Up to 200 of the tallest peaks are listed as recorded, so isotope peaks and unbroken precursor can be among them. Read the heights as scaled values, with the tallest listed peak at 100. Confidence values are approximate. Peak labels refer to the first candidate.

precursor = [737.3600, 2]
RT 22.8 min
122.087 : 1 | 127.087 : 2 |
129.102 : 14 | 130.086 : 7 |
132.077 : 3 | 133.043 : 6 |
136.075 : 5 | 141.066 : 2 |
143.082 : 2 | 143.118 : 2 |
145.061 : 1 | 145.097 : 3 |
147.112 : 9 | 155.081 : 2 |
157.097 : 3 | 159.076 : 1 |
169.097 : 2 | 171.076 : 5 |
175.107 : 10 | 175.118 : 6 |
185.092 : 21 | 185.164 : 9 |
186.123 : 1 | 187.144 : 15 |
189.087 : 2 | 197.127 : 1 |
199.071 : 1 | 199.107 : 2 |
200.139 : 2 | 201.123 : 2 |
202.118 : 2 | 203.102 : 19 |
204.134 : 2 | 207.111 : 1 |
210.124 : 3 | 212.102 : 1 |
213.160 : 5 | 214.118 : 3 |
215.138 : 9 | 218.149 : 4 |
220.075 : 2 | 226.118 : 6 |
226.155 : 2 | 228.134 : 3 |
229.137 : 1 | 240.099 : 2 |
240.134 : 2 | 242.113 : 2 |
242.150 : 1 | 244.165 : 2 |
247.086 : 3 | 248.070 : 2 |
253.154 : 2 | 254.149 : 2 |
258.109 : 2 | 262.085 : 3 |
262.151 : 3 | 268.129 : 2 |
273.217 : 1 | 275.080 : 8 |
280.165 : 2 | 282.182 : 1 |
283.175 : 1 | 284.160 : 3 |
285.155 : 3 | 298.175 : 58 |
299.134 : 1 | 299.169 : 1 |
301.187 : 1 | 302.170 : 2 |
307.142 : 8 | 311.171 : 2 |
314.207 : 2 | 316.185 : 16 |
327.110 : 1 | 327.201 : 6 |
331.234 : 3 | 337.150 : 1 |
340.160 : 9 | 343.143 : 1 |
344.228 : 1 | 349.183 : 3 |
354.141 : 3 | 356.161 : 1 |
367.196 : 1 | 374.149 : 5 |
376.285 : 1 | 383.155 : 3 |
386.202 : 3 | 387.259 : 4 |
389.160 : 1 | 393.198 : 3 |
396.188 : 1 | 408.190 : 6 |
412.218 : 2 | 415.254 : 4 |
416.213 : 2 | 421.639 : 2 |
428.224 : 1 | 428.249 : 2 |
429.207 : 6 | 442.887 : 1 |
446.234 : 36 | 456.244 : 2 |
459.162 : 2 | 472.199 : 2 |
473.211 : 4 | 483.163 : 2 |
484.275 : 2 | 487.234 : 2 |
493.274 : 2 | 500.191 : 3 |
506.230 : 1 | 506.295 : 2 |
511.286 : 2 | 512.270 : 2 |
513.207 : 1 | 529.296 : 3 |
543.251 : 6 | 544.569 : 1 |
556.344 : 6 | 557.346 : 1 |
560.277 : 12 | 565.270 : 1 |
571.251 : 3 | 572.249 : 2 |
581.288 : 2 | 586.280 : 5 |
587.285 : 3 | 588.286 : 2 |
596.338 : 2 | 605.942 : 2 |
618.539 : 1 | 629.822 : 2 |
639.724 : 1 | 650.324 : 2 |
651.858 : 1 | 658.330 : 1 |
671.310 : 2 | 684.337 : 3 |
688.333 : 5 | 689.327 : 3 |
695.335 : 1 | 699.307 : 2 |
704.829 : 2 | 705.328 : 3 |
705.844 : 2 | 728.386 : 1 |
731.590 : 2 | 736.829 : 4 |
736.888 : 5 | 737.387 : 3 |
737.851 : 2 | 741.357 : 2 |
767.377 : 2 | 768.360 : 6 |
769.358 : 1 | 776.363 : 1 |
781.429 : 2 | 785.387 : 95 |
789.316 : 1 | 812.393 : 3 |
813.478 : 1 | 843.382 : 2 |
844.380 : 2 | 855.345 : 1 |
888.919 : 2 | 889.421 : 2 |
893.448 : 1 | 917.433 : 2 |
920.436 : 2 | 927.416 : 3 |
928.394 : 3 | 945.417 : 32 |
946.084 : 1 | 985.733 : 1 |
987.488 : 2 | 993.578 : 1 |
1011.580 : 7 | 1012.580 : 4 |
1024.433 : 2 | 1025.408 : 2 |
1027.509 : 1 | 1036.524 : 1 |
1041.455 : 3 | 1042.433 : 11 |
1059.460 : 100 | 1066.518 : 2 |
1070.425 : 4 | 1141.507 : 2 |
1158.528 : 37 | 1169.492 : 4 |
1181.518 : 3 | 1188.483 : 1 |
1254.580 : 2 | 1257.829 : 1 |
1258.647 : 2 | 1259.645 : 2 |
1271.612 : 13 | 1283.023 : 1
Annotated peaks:
  175.118 y1 +R
  262.151 y2 +S
  349.183 y3 +S
  446.234 y4 +P
  560.277 y5 +N
  688.333 y6 +Q
  785.387 y7 +P
  393.198 y7(2+)
  945.417 y8 +C[+57.0215]
  473.211 y8(2+)
  1059.460 y9 +N
  1158.528 y10 +V
  1271.612 y11 +L
  203.102 b2 +TT
  316.185 b3 +L
  415.254 b4 +V
  529.296 b5 +N
  689.327 b6 +C[+57.0215]
  428.224 y4-18
  429.207 y4-17
  543.251 y5-17
  767.377 y7-18
  927.416 y8-18
  928.394 y8-17
  1041.455 y9-18
  1042.433 y9-17
  1141.507 y10-17
  571.251 y10-17(2+)
  1254.580 y11-17
  185.092 b2-18
  298.175 b3-18
  511.286 b5-18
  512.270 b5-17
  671.310 b6-18
  175.107 a2
  387.259 a4
  185.164 internal LV-28
  186.123 internal VN-28
  212.102 internal NP
  213.160 internal LV
  214.118 internal VN
  226.118 internal PQ
  247.086 internal NC[+57.0215]-28
  275.080 internal NC[+57.0215]
  299.134 internal NPS
  314.207 internal TLV
  327.201 internal LVN
  340.160 internal PQN
  374.149 internal VNC[+57.0215]
  428.249 internal TLVN
  487.234 internal LVNC[+57.0215]
  500.191 internal NC[+57.0215]PQ
  133.043 imm(C(cam))
Plausible peptides:
  TTLVNC[+57.0215]PQNPSSR (high)
Mods: carbamidomethylation on C6; Chemical formula: C59H100N20O22S; Matched intensity: 63%; Backbone bonds with an ion: 11 of 12; From protein: Catenin alpha-3 (CTNNA3, Q9UI47); Protein's organism: Homo sapiens; Measured neutral mass: 1472.705 Da
Looks chimeric with: TLSC[+57.0215]PTKEPQIAK/2 at m/z 736.89, with y1 147.112, b2 215.138, y2 218.149, b3 302.170, y3 331.234, y5 556.344, y7 813.478, b8 917.433, y9 1011.580, y11 1258.647

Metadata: organism=Homo sapiens. Sample details: clinical group: histologically normal; time: fetal; material: heart; extract: basic reversed-phase peptide fractionation; method: basic reversed-phase fractionation, LTQ Orbitrap Elite; fraction: 12. Fragmentation used: HCD.